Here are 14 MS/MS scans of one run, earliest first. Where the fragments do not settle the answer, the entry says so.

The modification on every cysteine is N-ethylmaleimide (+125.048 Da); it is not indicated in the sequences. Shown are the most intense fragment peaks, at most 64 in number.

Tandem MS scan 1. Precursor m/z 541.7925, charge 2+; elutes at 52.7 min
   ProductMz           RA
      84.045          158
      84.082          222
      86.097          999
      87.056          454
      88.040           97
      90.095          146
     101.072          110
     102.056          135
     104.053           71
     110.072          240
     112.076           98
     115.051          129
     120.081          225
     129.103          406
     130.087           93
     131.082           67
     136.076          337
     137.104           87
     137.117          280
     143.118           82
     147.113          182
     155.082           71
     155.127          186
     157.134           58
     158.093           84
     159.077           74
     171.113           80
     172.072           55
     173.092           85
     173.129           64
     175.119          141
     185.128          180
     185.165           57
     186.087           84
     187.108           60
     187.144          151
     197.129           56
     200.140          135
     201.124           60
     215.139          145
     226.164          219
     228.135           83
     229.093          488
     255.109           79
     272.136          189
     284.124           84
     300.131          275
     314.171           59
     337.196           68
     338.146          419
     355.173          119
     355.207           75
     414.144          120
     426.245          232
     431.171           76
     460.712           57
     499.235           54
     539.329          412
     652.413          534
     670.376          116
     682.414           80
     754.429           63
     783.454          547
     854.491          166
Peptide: GGNAMIIAEAK(+8.01) (prob. 99%)
Modifications: a heavy SILAC label on K11
Observed mass: 1081.570 Da
Assigned peaks:
86.097 → Imm-L/I
783.454 → y7
652.413 → y6
229.093 → b3
87.056 → a2
539.329 → y5
137.117 → y1-H2O
300.131 → b4
426.245 → y4
226.164 → y2
272.136 → a4
155.127 → y1
185.128 → IA internal
854.491 → y8
84.045 → Imm-E-H2O
102.056 → Imm-E
115.051 → b2
414.144 → b5-NH3
186.087 → NA internal
158.093 → NA-CO internal
431.171 → b5
355.207 → y3
104.053 → Imm-M
337.196 → y3-H2O
314.171 → IAE internal
157.134 → IA-CO internal
172.072 → GN internal

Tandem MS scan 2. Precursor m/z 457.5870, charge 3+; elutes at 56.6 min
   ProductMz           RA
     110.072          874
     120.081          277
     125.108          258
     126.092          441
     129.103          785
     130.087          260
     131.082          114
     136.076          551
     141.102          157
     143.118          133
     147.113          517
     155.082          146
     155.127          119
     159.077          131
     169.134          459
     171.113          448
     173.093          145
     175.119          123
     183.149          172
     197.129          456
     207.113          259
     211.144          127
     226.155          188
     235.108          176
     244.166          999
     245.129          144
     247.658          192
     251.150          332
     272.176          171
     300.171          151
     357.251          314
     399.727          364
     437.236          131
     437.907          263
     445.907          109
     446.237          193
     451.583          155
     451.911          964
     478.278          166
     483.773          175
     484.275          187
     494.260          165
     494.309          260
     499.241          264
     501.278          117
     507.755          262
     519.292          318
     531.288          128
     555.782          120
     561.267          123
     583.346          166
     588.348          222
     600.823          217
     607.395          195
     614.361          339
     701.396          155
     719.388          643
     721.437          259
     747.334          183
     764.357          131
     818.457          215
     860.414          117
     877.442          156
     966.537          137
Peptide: (+42.01)-KYASSANLHLPK (prob. 90%)
Modifications: acetylation on the N-terminus
From protein: Alpha-1-antiproteinase (SERPINA1, P34955)
Observed mass: 1369.739 Da
Assigned peaks:
244.166 → y2
451.911 → precursor-NH3³⁺
110.072 → Imm-H
129.103 → y1-H2O
136.076 → Imm-Y
147.113 → y1
171.113 → b1
251.150 → LH internal
519.292 → y10²⁺
357.251 → y3
499.241 → b9-NH3²⁺
507.755 → b9²⁺
130.087 → y1-NH3
494.309 → y4
207.113 → YA-CO internal
721.437 → y6
600.823 → y11²⁺
607.395 → y5
247.658 → y4²⁺
226.155 → y2-H2O
484.275 → y9²⁺ iso1
747.334 → b7-NH3
235.108 → YA internal
483.773 → y9²⁺
183.149 → LP-CO internal
478.278 → NLHL internal
877.442 → b8
451.583 → precursor-H2O³⁺
966.537 → y9
143.118 → a1
159.077 → b2-NH3²⁺
764.357 → b7
211.144 → LP internal
561.267 → b5-H2O
555.782 → b10-NH3²⁺
860.414 → b8-NH3

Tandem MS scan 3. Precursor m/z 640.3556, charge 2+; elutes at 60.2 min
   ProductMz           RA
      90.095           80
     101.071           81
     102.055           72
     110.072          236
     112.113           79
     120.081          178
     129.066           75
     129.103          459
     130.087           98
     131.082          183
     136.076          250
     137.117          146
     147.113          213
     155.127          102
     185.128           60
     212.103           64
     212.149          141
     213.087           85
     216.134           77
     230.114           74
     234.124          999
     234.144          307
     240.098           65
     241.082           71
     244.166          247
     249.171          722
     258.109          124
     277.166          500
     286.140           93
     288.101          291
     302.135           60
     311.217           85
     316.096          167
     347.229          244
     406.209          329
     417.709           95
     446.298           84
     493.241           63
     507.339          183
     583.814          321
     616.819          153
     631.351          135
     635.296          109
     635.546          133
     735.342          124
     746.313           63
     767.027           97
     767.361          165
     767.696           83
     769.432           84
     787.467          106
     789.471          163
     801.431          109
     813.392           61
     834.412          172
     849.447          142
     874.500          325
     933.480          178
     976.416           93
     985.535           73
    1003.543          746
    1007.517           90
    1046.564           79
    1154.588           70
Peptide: (+26.02)-IHESGANVVLSK (prob. 40%)
Observed mass: 1278.697 Da
Assigned peaks:
1003.543 → y10
249.171 → a2
277.166 → b2
129.103 → y1-H2O
406.209 → b3
874.500 → y9
234.144 → y2
347.229 → y3
110.072 → Imm-H
147.113 → y1
933.480 → b9
834.412 → b8
631.351 → precursor-H2O²⁺
735.342 → b7
787.467 → y8
130.087 → y1-NH3
417.709 → b8²⁺
446.298 → y4
101.071 → GA-CO internal
112.113 → a1
1046.564 → b10
216.134 → y2-H2O
129.066 → GA internal
985.535 → y10-H2O
102.055 → Imm-E
493.241 → b4

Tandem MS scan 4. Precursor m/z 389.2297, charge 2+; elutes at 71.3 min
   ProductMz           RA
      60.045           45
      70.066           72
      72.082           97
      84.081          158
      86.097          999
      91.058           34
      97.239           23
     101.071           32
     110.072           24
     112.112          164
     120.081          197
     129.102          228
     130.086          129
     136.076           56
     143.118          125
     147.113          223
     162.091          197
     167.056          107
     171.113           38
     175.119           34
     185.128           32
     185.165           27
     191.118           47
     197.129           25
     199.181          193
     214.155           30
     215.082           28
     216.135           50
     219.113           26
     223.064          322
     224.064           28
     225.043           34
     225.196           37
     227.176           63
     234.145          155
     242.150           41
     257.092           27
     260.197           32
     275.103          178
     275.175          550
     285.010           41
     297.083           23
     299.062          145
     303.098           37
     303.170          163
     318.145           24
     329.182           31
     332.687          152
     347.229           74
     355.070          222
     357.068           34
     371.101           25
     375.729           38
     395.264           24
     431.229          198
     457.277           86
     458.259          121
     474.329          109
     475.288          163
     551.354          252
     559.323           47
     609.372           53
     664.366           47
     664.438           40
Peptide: no reliable match
Observed mass: 776.445 Da

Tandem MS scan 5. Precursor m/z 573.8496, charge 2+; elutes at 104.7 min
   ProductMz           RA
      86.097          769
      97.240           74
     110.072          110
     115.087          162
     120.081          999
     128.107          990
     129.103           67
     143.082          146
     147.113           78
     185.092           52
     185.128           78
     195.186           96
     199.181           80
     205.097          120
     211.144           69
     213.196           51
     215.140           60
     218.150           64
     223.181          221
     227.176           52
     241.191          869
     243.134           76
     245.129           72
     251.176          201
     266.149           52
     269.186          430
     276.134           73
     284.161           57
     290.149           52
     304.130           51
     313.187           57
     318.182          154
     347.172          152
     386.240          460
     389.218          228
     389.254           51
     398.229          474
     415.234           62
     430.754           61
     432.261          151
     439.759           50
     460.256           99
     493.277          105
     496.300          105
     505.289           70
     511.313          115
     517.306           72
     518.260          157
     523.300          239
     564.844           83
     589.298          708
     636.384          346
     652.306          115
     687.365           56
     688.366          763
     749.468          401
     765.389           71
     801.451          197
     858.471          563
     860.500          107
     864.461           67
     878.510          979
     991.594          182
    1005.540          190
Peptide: (+42.01)-LLEIIHPAAK (prob. 80%)
Observed mass: 1145.685 Da
Assigned peaks:
128.107 → a1
878.510 → y8
241.191 → a2
86.097 → Imm-L/I
398.229 → b3
386.240 → y4
269.186 → b2
749.468 → y7
636.384 → y6
523.300 → y5
251.176 → b2-H2O
991.594 → y9
115.087 → AA-CO internal
143.082 → AA internal
511.313 → b4
110.072 → Imm-H
860.500 → y8-H2O
493.277 → EIIH internal
496.300 → y9²⁺
564.844 → precursor-H2O²⁺
199.181 → II-CO internal
147.113 → y1
243.134 → LE internal
129.103 → y1-H2O
218.150 → y2
430.754 → y8-H2O²⁺
215.140 → LE-CO internal
227.176 → II internal
439.759 → y8²⁺

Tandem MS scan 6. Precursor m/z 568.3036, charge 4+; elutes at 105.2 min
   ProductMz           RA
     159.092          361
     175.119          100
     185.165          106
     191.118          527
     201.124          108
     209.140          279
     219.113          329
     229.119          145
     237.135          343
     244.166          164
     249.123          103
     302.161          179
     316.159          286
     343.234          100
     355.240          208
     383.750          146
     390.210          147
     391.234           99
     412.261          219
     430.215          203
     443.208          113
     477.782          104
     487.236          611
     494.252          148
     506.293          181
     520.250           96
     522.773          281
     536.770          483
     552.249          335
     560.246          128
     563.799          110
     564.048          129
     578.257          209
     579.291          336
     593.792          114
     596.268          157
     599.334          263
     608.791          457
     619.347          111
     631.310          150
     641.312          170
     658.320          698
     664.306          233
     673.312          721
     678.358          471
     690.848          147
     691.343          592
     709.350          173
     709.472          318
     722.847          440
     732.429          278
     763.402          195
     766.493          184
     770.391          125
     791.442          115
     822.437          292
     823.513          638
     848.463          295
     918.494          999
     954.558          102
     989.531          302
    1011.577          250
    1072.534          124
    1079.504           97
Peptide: HVWAHLDNVWGMGGPLRPVK selected as M+1 (prob. 99%)
Modifications: none
From protein: Programmed cell death protein 4 (Pdcd4, Q9VY91)
Observed mass: 2269.185 Da (M+1 peak)
Assigned peaks:
658.320 → b11²⁺
823.513 → y8
487.236 → b8²⁺
536.770 → b9²⁺
678.358 → y18³⁺
159.092 → Imm-W
237.135 → b2
709.472 → y6
316.159 → b5²⁺
209.140 → a2
599.334 → y11²⁺
1011.577 → y10
412.261 → y8²⁺
355.240 → y6²⁺
430.215 → b7²⁺
763.402 → y14²⁺
766.493 → y7
506.293 → y10²⁺
631.310 → b5
494.252 → b4
383.750 → y7²⁺
229.119 → LD internal
564.048 → precursor-NH3⁴⁺ iso1
1072.534 → b9
563.799 → precursor-NH3⁴⁺
201.124 → LD-CO internal
477.782 → y9²⁺
954.558 → y9
343.234 → y3

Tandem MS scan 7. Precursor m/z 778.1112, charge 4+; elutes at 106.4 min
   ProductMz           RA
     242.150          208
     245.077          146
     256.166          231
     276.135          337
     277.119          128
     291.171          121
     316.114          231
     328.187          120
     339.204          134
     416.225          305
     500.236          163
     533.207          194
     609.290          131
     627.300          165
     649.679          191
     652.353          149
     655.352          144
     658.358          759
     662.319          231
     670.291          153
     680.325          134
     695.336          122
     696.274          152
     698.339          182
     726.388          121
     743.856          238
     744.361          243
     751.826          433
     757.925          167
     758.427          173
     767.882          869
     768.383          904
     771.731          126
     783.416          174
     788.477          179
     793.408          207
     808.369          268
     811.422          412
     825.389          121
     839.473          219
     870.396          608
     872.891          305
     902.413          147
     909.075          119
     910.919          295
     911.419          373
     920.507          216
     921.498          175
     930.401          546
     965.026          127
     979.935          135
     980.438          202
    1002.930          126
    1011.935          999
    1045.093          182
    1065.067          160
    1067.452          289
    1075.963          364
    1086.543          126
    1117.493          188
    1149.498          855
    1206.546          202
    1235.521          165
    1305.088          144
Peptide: ALAEDPTIFQYDELYDDM(+15.99)DSKREEAK selected as M+1 (prob. 90%)
Modifications: oxidation on M18
Observed mass: 3108.416 Da (M+1 peak)
Assigned peaks:
1011.935 → y16²⁺
1149.498 → y18²⁺
870.396 → y21³⁺
930.401 → y15²⁺
751.826 → y12²⁺
811.422 → b8
1075.963 → y17²⁺
276.135 → FQ internal
872.891 → y14²⁺
1067.452 → y17-NH3²⁺
808.369 → y13²⁺
316.114 → AED internal
256.166 → b3
793.408 → b8-H2O
980.438 → y16-CH4SO²⁺ iso1
1206.546 → y10-H2O
1117.493 → y18-CH4SO²⁺
698.339 → b7
500.236 → b5
670.291 → y11²⁺
245.077 → ED internal
1305.088 → y21²⁺
979.935 → y16-CH4SO²⁺
680.325 → b7-H2O
1086.543 → b10
1002.930 → y16-H2O²⁺

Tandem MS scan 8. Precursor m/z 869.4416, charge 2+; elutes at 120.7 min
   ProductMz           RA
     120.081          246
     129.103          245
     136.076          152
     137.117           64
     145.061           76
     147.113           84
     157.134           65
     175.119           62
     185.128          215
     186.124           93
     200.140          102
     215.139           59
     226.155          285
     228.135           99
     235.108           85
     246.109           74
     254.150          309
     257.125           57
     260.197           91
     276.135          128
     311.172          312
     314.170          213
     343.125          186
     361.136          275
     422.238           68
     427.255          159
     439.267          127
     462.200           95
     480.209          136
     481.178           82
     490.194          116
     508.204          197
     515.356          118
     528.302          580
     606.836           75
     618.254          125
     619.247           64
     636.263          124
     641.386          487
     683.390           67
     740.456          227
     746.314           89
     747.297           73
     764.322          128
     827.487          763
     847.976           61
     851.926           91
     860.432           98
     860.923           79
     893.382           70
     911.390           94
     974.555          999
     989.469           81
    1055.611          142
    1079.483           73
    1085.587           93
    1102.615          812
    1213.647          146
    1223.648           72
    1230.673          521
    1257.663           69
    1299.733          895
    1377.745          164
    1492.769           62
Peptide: SGTDFQQFSVITIER(+10.01) (prob. 99%)
Modifications: a heavy SILAC label on R15
From protein: Uncharacterized protein, isoform C (Dmel\CG11883, A8DY95)
Observed mass: 1736.869 Da
Assigned peaks:
974.555 → y8
1102.615 → y9
827.487 → y7
528.302 → y4
1230.673 → y10
641.386 → y5
361.136 → b4
120.081 → Imm-F
740.456 → y6
185.128 → y1
314.170 → y2
508.204 → b5
343.125 → b4-H2O
1377.745 → y11
427.255 → y3
1213.647 → y10-NH3
480.209 → a5
764.322 → b7
276.135 → FQ internal
618.254 → b6-H2O
636.263 → b6
490.194 → b5-H2O
860.432 → precursor-H2O²⁺
911.390 → b8
1085.587 → y9-NH3
746.314 → b7-H2O
235.108 → FS internal
860.923 → precursor-NH3²⁺
145.061 → b2
606.836 → y10-H2O²⁺
246.109 → b3
1079.483 → b10-H2O
747.297 → b7-NH3
893.382 → b8-H2O
1492.769 → y12
215.139 → IT internal
257.125 → QQ internal

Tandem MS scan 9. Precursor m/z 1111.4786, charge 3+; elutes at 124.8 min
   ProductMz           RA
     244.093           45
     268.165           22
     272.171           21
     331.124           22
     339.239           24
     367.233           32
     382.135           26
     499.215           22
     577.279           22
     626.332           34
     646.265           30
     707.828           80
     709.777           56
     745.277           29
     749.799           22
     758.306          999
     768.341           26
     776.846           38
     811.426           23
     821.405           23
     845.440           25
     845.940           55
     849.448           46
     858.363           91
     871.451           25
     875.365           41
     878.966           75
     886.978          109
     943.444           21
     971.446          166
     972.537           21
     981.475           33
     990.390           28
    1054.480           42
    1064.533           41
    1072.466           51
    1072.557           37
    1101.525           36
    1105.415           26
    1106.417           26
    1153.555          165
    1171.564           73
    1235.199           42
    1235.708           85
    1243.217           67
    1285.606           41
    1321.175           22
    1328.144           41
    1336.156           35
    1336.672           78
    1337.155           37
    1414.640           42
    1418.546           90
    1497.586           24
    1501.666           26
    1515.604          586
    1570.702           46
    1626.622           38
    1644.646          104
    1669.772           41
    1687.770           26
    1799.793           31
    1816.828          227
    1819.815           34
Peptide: DHTEFDLLTVNESSVEPPTDDDSSCNSPR selected as M+1 (prob. 98%)
Modifications: only the fixed ones
From protein: Eukaryotic translation initiation factor 3 subunit D-1 (eIF3d1, Q9VCK0)
Observed mass: 3331.414 Da (M+1 peak)
Assigned peaks:
758.306 → y13²⁺
1515.604 → y13
1816.828 → b16
971.446 → b8
1153.555 → b10-H2O
1644.646 → y14
858.363 → b7
1418.546 → y12
707.828 → b12²⁺
1171.564 → b10
709.777 → y12²⁺
1570.702 → b14-H2O
244.093 → NE internal
1414.640 → b12
1054.480 → b9-H2O
1669.772 → b15-H2O
875.365 → y7
1285.606 → b11
1626.622 → y14-H2O
1799.793 → b16-NH3
745.277 → b6
990.390 → y8
1106.417 → y9 iso1
1105.415 → y9
1687.770 → b15
1501.666 → b13
1497.586 → y13-H2O
749.799 → y13-NH3²⁺
331.124 → NES internal
577.279 → b10-H2O²⁺
272.171 → y2
943.444 → a8

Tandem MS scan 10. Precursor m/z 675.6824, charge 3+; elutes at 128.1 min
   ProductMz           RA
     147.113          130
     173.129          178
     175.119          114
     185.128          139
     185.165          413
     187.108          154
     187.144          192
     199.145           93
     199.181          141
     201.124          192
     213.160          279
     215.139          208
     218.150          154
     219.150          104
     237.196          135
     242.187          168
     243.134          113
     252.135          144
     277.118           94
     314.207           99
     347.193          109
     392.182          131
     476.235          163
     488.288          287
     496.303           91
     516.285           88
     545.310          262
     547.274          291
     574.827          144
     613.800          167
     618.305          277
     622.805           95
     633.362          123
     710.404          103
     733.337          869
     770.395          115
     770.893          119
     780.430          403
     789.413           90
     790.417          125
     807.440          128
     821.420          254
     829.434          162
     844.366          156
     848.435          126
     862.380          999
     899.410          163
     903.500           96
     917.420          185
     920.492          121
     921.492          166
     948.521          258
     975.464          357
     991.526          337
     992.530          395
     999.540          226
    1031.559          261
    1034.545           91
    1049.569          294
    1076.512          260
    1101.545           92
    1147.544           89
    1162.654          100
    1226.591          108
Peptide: IKIYDFPATLEDAAEEAK selected as M+1 (prob. 99%)
Modifications: none
From protein: Protein peanut (pnut, P40797)
Observed mass: 2024.025 Da (M+1 peak)
Assigned peaks:
862.380 → y8
733.337 → y7
780.430 → b6
975.464 → y9
1049.569 → b9
547.274 → y5
618.305 → y6
1031.559 → b9-H2O
1076.512 → y10
948.521 → b8
215.139 → TL internal
201.124 → y2-NH3
187.144 → TL-CO internal
242.187 → b2
613.800 → y12-H2O²⁺
476.235 → y4
844.366 → y8-H2O
218.150 → y2
392.182 → IYD internal
147.113 → y1
633.362 → b5
243.134 → LE internal
347.193 → y3
1226.591 → y12-H2O
1162.654 → b10
622.805 → y12²⁺
1147.544 → y11
516.285 → b9-H2O²⁺

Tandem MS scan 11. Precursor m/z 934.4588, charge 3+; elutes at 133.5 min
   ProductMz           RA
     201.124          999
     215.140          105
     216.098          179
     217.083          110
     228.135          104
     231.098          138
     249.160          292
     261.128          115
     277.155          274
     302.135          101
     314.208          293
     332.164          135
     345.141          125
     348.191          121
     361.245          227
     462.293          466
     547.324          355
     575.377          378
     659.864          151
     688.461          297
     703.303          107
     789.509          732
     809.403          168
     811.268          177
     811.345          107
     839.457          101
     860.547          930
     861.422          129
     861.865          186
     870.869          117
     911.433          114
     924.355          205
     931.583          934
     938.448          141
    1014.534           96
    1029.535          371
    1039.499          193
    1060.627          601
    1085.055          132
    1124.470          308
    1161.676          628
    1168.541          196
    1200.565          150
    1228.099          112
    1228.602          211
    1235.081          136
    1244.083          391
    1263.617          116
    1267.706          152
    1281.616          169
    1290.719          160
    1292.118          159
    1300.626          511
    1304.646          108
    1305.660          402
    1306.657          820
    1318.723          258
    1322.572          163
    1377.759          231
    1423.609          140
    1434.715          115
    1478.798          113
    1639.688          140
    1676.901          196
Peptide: SILSDDCHQPTTSETEAATILTTIK selected as M+1 (prob. 99%)
Modifications: only the fixed ones
From protein: Host cell factor (Hcf, Q9V4C8)
Observed mass: 2800.355 Da (M+1 peak)
Assigned peaks:
201.124 → b2
931.583 → y9
860.547 → y8
789.509 → y7
1161.676 → y11
1060.627 → y10
1300.626 → y23²⁺
462.293 → y4
1244.083 → y22²⁺
575.377 → y5
1124.470 → b9
688.461 → y6
314.208 → b3
1377.759 → y13
361.245 → y3
1676.901 → y16
861.865 → b15-H2O²⁺
1322.572 → b11
1290.719 → y12
1292.118 → y23-NH3²⁺
1200.565 → y21²⁺
1639.688 → b14
1423.609 → b12
231.098 → ET internal
1235.081 → y22-H2O²⁺
870.869 → b15²⁺
1478.798 → y14
217.083 → SE internal
811.345 → b14-H2O²⁺
703.303 → b12-H2O²⁺
215.140 → TI internal
302.135 → TEA internal

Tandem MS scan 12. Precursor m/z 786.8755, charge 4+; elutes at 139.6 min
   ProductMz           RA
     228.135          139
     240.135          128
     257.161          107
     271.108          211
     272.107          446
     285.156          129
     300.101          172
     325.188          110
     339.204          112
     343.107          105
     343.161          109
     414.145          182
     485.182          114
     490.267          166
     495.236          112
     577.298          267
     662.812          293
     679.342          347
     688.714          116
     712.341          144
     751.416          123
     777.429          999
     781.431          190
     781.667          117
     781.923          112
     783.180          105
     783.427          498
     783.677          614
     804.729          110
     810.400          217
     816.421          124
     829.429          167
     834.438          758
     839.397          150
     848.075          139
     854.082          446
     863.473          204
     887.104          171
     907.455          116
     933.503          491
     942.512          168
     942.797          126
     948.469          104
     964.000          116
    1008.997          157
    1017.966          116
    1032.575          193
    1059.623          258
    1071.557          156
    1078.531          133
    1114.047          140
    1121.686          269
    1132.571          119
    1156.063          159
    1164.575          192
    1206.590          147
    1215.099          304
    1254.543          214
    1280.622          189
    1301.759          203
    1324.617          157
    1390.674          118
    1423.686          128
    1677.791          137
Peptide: unidentified
Observed mass: 3143.473 Da

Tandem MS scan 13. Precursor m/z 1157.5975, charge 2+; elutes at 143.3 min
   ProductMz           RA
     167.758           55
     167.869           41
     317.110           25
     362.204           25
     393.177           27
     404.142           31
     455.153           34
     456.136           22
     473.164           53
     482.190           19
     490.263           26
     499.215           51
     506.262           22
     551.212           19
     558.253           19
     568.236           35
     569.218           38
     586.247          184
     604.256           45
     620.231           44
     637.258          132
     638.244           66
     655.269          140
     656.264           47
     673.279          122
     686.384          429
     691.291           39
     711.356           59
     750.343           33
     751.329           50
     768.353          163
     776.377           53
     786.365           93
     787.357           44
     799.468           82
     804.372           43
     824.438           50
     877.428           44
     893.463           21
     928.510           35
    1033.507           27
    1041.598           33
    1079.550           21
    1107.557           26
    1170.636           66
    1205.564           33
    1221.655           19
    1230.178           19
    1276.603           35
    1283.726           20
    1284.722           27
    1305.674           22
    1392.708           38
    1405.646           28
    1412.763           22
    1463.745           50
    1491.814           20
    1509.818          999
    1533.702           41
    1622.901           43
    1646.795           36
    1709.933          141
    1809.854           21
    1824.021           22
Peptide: SDNSSISIPEIELEIPVQSQK selected as M+1 (prob. 99%)
Modifications: none
From protein: Zinc finger protein ZPR1 (Zpr1, Q9W379)
Observed mass: 2313.180 Da (M+1 peak)
Assigned peaks:
1509.818 → y13
686.384 → y6
586.247 → b6-H2O
1709.933 → y15
673.279 → b7-H2O
786.365 → b8-H2O
799.468 → y7
1170.636 → y10
711.356 → PEIELE internal
473.164 → b5-H2O
776.377 → a8
604.256 → b6
804.372 → b8
1622.901 → y14
691.291 → b7
928.510 → y8
1041.598 → y9
404.142 → b4
1284.722 → y11 iso1
490.263 → y4
362.204 → y3
317.110 → b3
1412.763 → y12
1491.814 → y13-H2O
1283.726 → y11

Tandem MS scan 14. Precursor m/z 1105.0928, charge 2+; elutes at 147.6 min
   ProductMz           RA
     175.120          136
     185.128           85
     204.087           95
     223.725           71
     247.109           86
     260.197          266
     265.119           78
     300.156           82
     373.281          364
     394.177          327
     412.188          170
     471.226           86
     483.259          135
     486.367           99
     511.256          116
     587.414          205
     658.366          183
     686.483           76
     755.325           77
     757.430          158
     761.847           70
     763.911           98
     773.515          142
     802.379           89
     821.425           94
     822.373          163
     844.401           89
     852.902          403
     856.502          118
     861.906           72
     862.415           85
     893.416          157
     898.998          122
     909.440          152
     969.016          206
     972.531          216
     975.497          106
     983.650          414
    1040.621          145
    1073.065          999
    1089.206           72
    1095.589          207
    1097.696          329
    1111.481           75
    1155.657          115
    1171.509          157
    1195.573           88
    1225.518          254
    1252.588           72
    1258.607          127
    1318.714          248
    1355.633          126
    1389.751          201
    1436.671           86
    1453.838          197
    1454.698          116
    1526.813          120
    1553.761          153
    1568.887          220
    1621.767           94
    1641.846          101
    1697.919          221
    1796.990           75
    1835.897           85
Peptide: YTFVEDCKNPLSVTILIK selected as M+1 (prob. 99%)
Modifications: only the fixed ones
From protein: Chaperonin containing TCP1 subunit 6 (CCT6, Q9VXQ5)
Observed mass: 2208.171 Da (M+1 peak)
Assigned peaks:
983.650 → y9
852.902 → b14-H2O²⁺
373.281 → y3
1097.696 → y10
394.177 → b3-H2O
260.197 → y2
1225.518 → b9
1697.919 → y14
1568.887 → y13
972.531 → y16²⁺
1095.589 → precursor-H2O²⁺
587.414 → y5
1453.838 → y12
412.188 → b3
909.440 → b15-H2O²⁺
773.515 → y7
483.259 → a4
898.998 → y15²⁺
511.256 → b4
486.367 → y4
1621.767 → b13
802.379 → b13-H2O²⁺
247.109 → b2-H2O
862.415 → b14²⁺ iso1
1835.897 → b15
265.119 → b2
755.325 → b6
686.483 → y6
1111.481 → b8
1796.990 → y15
861.906 → b14²⁺
761.847 → b12²⁺

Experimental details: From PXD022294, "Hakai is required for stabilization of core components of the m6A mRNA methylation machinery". Sample species: Drosophila melanogaster. Experimental condition: strain: S2R+; material: cells; silac mix: Hakai knockdown (heavy) vs lacZ control knockdown (light), forward. The proteins underwent trypsin digestion. Recorded with HCD fragmentation (instrument: Q Exactive Plus).